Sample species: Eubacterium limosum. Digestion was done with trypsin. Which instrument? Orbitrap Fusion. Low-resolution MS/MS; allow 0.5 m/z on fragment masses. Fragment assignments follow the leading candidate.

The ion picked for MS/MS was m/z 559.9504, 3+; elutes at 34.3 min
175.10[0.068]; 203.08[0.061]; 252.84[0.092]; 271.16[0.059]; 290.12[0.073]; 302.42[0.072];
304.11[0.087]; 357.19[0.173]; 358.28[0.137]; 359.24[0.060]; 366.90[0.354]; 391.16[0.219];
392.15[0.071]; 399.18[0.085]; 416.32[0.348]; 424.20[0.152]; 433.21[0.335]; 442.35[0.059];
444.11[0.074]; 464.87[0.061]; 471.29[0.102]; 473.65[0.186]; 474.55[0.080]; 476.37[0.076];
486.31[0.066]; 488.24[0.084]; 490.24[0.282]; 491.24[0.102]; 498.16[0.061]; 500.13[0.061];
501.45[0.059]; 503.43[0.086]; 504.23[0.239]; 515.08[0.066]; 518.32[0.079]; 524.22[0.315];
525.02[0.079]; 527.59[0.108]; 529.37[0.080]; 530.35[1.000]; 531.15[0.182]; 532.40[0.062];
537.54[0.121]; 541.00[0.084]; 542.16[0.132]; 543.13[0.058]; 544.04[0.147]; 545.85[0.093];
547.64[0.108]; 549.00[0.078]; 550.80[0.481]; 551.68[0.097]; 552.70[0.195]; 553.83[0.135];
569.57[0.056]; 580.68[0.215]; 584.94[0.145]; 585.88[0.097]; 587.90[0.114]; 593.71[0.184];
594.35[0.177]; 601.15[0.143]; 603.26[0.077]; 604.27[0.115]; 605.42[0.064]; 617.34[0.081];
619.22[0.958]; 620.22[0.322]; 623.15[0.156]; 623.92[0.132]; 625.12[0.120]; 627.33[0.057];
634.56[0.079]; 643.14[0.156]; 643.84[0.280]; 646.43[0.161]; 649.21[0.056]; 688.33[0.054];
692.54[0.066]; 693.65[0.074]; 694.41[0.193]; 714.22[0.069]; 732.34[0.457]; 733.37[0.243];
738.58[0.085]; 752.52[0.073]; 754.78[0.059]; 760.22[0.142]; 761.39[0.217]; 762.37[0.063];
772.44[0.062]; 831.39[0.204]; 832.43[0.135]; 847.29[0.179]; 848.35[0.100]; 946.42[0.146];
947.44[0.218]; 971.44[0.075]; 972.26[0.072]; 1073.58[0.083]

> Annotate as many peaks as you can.
175.10: y1
304.11: y2
366.90: b7(2+)
416.32: b8(2+)
424.20: y7(2+)
433.21: y3
473.65: y8(2+) or b9(2+)
504.23: y4
530.35: y9(2+) or b10(2+)
587.90: b11(2+)
619.22: y5 or b6
627.33: y11-18(2+)
732.34: y6
733.37: y6 13C
831.39: b8
832.43: b8 13C
847.29: y7
848.35: y7 13C
946.42: y8 or b9

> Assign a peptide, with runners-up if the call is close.
YAGDLVLVDLDAEER
Estimated confidence: confident

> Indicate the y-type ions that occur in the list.
y1, y2, y3, y4, y6 and y7.

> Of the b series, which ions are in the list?
b7, b8 and b11.

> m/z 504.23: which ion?
The ion y4 gives the peak at m/z 504.23; it corresponds to the last 4 residues (AEER), charge 1+.